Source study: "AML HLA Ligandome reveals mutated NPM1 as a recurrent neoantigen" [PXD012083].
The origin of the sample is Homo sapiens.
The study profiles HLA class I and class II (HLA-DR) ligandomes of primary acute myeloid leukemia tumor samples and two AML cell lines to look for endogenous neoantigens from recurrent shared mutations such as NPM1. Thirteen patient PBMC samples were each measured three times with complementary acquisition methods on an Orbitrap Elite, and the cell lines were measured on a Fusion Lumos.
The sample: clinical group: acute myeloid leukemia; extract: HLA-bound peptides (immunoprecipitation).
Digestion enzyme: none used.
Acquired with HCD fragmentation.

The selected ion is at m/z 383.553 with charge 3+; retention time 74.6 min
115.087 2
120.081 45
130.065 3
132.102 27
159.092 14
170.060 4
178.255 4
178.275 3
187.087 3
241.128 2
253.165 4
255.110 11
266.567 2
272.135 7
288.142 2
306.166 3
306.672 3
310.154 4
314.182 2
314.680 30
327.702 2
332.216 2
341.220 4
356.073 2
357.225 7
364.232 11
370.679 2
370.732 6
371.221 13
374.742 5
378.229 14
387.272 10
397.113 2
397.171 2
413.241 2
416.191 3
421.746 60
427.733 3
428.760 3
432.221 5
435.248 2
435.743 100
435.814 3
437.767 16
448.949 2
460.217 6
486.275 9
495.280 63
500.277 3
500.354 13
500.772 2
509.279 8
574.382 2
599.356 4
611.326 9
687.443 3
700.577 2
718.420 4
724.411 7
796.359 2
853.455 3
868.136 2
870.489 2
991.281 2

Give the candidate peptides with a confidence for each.
DRVTRLEFL (prob. 99%)

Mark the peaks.
y1 (132.102); b2 (272.135); b5²⁺ (314.680); b6²⁺ (371.221); b7²⁺ (435.743); b8²⁺ (509.279); b2-NH3 (255.110); b5-NH3 (611.326); b5-NH3²⁺ (306.166); b6-NH3 (724.411); b7-NH3 (853.455); b8-H2O²⁺ (500.277); internal RVT (357.225); imm(F) (120.081)

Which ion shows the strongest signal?
The peak at m/z 435.743 comes from b7²⁺, that is, the first 7 residues (DRVTRLE), charge 2+.

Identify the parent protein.
WD repeat-containing protein 46 (WDR46, O15213), residues 276 to 284.

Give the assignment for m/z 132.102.
The m/z 132.102 peak is y1, meaning the last residue (L), charge 1+.

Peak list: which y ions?
y1.